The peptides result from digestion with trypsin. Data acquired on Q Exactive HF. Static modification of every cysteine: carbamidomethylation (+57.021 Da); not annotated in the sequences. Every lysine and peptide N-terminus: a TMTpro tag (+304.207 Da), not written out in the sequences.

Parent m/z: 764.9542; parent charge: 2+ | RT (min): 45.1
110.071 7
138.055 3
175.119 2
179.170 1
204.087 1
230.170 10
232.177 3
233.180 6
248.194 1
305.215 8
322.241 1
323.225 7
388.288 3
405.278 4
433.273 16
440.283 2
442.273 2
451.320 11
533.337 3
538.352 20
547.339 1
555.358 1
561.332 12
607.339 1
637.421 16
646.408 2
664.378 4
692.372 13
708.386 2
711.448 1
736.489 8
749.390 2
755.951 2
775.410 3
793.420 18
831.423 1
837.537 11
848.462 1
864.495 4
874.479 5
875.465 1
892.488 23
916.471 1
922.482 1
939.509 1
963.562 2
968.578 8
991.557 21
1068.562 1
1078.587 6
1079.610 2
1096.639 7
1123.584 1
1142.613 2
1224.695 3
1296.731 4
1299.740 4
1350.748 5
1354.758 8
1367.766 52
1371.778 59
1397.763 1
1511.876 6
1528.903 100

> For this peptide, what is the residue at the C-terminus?
Lysine, symbol K.

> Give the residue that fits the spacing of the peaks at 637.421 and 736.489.
The separation is 99.068, consistent with valine (V) at residue mass 99.068.

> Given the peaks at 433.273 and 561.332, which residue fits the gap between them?
The gap comes to 128.059. The residue that fits is glutamine (Q), residue mass 128.059.

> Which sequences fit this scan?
{"QQMTVVSK": 0.99}

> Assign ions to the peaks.
ion	m/z
parent	1528.903
b5	892.488
b6	991.557
y2	538.352
b4	793.420
b1	433.273
y3	637.421
b3	692.372
b2	561.332
y1	451.320
y5	837.537
cleaved tag	305.215
y4	736.489
y6	968.578
y7	1096.639
b7	1078.587
b5-H2O	874.479
a5	864.495
a1	405.278
a3	664.378
b4-H2O	775.410
a2	533.337
y7-NH3	1079.610
parent-H2O^2	755.951
a6	963.562
b5-NH3	875.465